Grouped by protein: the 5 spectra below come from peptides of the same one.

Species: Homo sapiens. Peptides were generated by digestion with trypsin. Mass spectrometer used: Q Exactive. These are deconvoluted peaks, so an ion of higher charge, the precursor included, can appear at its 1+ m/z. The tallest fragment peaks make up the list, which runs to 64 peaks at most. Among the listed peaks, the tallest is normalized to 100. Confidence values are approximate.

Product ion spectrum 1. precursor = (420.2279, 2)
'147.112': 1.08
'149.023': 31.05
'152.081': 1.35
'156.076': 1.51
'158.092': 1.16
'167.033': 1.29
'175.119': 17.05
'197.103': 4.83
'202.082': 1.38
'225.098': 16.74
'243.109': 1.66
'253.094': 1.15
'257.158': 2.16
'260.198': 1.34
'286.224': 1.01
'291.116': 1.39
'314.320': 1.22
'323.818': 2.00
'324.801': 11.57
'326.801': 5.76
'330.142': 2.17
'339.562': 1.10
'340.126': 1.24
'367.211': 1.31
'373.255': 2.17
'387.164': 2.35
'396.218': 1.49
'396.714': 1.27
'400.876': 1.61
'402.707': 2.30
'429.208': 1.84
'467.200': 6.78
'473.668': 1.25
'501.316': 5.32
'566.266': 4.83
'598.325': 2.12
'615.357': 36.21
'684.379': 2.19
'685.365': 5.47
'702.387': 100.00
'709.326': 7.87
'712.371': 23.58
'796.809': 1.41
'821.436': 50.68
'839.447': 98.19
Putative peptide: HSNQVVR
Confidence in the match: near certain, 99%
Assignments: 702.387 [y6] | 839.447 [prec] | 615.357 [y5] | 175.119 [y1] | 225.098 [b2] | 467.200 [b4] | 685.365 [y6-17] | 501.316 [y4] | 197.103 [a2] | 566.266 [b5] | 684.379 [y6-18] | 373.255 [y3] | 330.142 [int(SNQ)] | 257.158 [y2-17] | 598.325 [y5-17] | 429.208 [int(SNQV)] | 243.109 [int(NQ)] | 202.082 [int(SN)] | 158.092 [y1-17]

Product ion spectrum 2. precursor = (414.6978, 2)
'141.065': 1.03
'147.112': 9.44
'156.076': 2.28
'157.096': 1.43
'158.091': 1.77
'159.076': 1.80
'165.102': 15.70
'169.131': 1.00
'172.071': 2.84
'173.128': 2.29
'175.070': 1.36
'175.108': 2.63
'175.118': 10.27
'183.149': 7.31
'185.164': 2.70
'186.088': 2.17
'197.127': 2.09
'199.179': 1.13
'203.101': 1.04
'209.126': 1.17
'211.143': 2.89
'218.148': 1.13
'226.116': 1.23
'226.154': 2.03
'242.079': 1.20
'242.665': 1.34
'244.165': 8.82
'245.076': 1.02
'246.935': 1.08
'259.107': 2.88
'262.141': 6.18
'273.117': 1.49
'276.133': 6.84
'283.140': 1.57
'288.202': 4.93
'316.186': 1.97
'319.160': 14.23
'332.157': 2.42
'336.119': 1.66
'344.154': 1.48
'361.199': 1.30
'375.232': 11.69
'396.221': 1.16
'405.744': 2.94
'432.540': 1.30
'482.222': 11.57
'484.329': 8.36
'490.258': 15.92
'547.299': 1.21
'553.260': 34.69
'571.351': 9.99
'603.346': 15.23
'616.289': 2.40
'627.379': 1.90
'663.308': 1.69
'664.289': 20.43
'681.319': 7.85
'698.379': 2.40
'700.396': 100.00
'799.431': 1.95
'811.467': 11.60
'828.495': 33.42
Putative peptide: FQAYGDK
Confidence in the match: near certain, 99%
Assignments: 553.260 [y5] | 664.289 [y6-17] | 319.160 [y3] | 482.222 [y4] | 147.112 [y1] | 681.319 [y6] | 276.133 [b2] | 262.141 [y2] | 259.107 [b2-17] | 332.157 [y6-18^2] | 663.308 [y6-18] | 336.119 [int(YGD)]

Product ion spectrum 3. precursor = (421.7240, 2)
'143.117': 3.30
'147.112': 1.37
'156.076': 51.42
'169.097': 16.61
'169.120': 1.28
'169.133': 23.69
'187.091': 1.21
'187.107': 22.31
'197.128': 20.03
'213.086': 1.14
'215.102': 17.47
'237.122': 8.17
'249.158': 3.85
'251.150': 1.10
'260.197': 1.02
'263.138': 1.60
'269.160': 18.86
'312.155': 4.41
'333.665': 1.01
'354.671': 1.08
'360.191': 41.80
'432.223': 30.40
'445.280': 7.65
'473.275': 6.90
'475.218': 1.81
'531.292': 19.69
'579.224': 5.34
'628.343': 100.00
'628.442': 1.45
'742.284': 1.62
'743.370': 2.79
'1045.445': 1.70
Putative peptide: VDPVYIH
Confidence in the match: near certain, 99%
Assignments: 628.343 [y5] | 156.076 [y1] | 360.191 [int(PVY)] | 432.223 [y3] | 169.133 [int(PV-28)] | 187.107 [a2] | 197.128 [int(PV)] | 531.292 [y4] | 269.160 [y2] | 215.102 [b2] | 473.275 [int(PVYI)] | 312.155 [b3] | 743.370 [y6] | 475.218 [int(DPVY)] | 263.138 [int(VY)] | 213.086 [int(DP)] | 251.150 [y2-18]

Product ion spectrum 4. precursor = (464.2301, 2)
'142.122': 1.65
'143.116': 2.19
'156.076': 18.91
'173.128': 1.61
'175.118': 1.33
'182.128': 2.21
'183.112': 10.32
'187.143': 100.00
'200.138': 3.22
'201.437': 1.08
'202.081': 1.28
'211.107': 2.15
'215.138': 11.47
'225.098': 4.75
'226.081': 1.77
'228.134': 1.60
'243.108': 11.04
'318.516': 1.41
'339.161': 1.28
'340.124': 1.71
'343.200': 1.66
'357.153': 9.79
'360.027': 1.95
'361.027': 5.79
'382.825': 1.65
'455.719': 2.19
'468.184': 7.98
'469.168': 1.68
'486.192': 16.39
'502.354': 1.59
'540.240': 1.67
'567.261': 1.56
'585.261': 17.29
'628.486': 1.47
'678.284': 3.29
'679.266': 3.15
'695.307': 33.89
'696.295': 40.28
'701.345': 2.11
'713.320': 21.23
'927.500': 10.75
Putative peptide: TIQVENSH
Confidence in the match: near certain, 99%
Assignments: 187.143 [a2] | 696.295 [y6-17] | 695.307 [y6-18] | 713.320 [y6] | 156.076 [y1] | 585.261 [y5] | 486.192 [y4] | 215.138 [b2] | 243.108 [y2] | 357.153 [y3] | 468.184 [y4-18] | 225.098 [y2-18] | 200.138 [int(QV-28)] | 455.719 [prec-17^2] | 340.124 [y3-17] | 469.168 [y4-17] | 343.200 [b3] | 228.134 [int(QV)] | 202.081 [int(NS)]

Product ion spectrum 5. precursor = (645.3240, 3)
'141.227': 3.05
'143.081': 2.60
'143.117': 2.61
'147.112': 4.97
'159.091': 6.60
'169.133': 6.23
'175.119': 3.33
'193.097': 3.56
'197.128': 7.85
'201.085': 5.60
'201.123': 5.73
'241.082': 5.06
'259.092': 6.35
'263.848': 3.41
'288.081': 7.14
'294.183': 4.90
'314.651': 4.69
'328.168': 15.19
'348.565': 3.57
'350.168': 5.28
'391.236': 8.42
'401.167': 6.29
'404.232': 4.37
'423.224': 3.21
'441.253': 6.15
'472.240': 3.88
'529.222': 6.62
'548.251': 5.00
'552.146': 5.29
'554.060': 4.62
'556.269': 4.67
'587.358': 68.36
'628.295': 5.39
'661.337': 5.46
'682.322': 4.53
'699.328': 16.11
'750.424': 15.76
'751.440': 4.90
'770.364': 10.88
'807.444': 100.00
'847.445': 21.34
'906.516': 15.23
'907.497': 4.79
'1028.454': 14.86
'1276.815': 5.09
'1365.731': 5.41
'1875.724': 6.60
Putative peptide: VDDGLQAAEEVGYPVMIK
Confidence in the match: near certain, 99%
Assignments: 807.444 [y7] | 587.358 [y5] | 699.328 [b7] | 750.424 [y6] | 906.516 [y8] | 328.168 [int(PVM)] | 1028.454 [b10] | 770.364 [b8] | 391.236 [y3] | 197.128 [int(PV)] | 288.081 [int(DDG)] | 259.092 [int(EE)] | 401.167 [int(DDGL)] | 169.133 [int(PV-28)] | 441.253 [int(PVMI)] | 201.085 [int(AE)] | 628.295 [b6] | 241.082 [int(EE-18)] | 147.112 [y1] | 294.183 [y5^2] | 404.232 [y7^2] | 143.081 [int(AA)]

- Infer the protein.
  Acetyl-CoA carboxylase 1 (ACACA, Q13085).